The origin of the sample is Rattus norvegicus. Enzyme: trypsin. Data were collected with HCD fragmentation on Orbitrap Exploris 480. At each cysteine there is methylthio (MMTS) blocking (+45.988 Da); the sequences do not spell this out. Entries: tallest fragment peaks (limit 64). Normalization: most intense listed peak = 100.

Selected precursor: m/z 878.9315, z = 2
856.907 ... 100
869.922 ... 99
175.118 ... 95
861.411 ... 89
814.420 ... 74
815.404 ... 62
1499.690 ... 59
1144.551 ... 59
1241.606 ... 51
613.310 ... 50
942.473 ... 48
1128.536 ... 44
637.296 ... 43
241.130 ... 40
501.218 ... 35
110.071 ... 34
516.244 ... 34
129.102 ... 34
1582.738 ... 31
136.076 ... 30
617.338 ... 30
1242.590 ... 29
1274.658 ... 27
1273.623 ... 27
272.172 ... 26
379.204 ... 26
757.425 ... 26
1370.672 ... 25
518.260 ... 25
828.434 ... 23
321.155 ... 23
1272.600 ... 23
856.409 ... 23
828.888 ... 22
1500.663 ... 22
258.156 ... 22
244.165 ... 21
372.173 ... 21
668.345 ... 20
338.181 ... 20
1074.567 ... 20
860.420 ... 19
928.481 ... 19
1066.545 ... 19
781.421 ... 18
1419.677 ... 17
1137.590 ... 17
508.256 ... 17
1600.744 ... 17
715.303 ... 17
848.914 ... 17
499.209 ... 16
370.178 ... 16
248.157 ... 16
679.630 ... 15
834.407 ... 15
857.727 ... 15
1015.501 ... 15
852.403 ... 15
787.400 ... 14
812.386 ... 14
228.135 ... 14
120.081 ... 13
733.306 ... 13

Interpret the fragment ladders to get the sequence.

The precursor's neutral mass is 1755.848 Da, given m/z 878.9315 and charge 2+.

The y ions, taken from the C-terminus, build up from water plus a proton (19.018):
y1 175.118: +156.100 = R
y2 338.181: +163.063 = Y
y4 613.310: +275.129 = a gap consistent with F + Q, or K + M(+15.99)
y(n) 942.473: +329.163 = residues not identified by this step
y(n) 1128.536: +186.063 = a gap consistent with W, or A + D, or E + G
y(n) 1241.606: +113.070 = L/I
y(n) 1499.690: +258.084 = perhaps E + E
MH+ minus the last y ion: 257.17 = a gap consistent with R + T

Reading the b ions from the N-terminus, with a proton (1.007) as the start:
b2 258.156: +257.149 = a gap consistent with E + K, or R + T
b4 516.244: +258.088 = perhaps E + E
b(n) 815.404: +299.160 = a gap consistent with L/I + W
b(n) 928.481: +113.077 = L/I
b(n) 1015.501: +87.020 = S
b(n) 1144.551: +129.050 = E
b(n) 1272.600: +128.049 = Q
b(n) 1419.677: +147.077 = F
b(n) 1582.738: +163.061 = Y
Whole peptide (MH+, less water) minus the last b ion: 156.11 = R

What the steps support is {257.149}{258.088}L{186.063}LSEQFYR; they leave the rest open. L stands for leucine or isoleucine, which have the same mass.

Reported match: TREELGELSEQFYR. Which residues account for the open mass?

The gap of 257.149 is TR, calculated 257.149.
The gap of 258.088 is EE, calculated 258.085.
The gap of 186.063 is GE, calculated 186.064.
Its calculated mass is 1755.843 Da, and the precursor gives 1755.848.

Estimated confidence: near certain
Fragment annotation:
mz,ion
869.922,precursor-H2O²⁺
175.118,y1
815.404,b7
1499.690,y12
1144.551,b10
1241.606,y10
613.310,y4
942.473,y7
1128.536,y9
241.130,b2-NH3
516.244,b4
1582.738,b13
136.076,immonium Y
1370.672,y11
321.155,y2-NH3
1272.600,b11
258.156,b2
668.345,b6-H2O
338.181,y2
928.481,b8
1419.677,b12
508.256,b9²⁺
499.209,b4-NH3
370.178,b3-NH3
1015.501,b9
787.400,a7
120.081,immonium F